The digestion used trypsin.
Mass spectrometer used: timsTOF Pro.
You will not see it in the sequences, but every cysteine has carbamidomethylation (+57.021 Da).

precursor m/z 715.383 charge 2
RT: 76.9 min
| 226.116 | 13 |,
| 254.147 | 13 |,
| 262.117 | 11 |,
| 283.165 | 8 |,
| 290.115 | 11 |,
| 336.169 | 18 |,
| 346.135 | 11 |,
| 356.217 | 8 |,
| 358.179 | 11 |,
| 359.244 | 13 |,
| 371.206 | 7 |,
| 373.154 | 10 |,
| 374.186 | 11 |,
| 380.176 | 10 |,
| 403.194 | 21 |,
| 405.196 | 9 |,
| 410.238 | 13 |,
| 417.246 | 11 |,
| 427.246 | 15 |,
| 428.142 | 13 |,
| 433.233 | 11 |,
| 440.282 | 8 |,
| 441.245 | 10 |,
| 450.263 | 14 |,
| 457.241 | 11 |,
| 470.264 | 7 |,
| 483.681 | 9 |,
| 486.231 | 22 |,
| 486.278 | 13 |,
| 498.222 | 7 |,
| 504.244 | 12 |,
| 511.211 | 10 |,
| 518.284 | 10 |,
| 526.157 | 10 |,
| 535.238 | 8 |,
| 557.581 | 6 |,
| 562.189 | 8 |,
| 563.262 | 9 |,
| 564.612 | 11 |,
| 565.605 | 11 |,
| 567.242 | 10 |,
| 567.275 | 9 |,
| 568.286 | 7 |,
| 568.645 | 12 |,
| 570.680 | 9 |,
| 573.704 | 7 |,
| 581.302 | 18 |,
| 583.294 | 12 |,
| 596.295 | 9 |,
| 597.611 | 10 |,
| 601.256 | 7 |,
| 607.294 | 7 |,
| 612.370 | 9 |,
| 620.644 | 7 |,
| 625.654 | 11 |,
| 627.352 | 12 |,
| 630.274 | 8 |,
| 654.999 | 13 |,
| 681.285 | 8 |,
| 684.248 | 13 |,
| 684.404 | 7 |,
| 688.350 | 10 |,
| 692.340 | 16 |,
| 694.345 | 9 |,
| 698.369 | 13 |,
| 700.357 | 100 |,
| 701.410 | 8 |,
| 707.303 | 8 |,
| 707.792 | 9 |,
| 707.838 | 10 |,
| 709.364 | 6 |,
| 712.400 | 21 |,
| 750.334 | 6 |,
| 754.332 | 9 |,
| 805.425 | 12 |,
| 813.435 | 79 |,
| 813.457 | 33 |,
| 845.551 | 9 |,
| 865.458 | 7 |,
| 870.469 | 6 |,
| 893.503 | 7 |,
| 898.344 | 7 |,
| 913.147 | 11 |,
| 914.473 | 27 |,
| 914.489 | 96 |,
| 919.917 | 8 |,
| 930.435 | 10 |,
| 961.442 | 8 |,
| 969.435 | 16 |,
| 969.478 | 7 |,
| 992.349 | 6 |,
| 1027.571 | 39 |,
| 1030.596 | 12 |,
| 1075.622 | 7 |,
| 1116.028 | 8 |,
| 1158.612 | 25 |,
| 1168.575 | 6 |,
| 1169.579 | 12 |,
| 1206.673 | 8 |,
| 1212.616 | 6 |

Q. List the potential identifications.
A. LSAMLTLPEDLAR
Confidence: 99%
Alternative assignments: none found

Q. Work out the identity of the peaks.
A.
254.147,b3-H2O
290.115,internal SAM
403.194,b4
457.241,y4-NH3
700.357,y6
712.400,b7-H2O
813.435,y7
914.489,y8
1027.571,y9
1158.612,y10
1212.616,y11-NH3

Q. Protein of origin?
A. [Pyruvate dehydrogenase [acetyl-transferring]]-phosphatase 2, mitochondrial (PDP2, G3N1T9), residues 494 to 506.

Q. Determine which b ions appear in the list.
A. b4.

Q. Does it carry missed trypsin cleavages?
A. The peptide contains none.